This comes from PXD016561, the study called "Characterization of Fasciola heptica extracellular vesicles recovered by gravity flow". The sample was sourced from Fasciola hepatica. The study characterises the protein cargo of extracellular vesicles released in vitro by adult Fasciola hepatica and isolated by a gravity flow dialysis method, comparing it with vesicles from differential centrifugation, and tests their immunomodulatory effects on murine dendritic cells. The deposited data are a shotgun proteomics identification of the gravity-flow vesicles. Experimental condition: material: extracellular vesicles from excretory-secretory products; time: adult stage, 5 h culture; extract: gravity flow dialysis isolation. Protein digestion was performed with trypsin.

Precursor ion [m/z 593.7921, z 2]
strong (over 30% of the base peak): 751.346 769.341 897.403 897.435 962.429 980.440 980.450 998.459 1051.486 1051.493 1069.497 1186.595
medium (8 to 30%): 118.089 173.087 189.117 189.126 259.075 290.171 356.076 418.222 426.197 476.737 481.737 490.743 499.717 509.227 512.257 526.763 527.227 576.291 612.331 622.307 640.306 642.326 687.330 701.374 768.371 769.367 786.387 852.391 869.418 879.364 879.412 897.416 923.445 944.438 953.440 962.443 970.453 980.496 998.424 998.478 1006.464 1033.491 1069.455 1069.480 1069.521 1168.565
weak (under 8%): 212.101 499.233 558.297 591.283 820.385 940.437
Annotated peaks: y2 (189.126); b2-18 (259.075); y3 (290.171); y4 (418.222); a4 (499.233); b4-18 (509.227); b4 (527.227); b5-18 (622.307); b5 (640.306); b6-18 (751.346); b6 (769.367); a7 (869.418); b7-18 (879.412); b7 (897.416); b8-18 (980.450); b8 (998.459); b9-18 (1051.486); b9 (1069.497)
What it could be: {"EM(+15.99)LHLEQTAV": "99%"}
Monoisotopic mass: 1185.5700 Da; Precursor mass error: -0.3 ppm; Matched intensity: 36%; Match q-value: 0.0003; Protein's organism: Fasciola hepatica; Order not fixed by the main ion series: E1-H4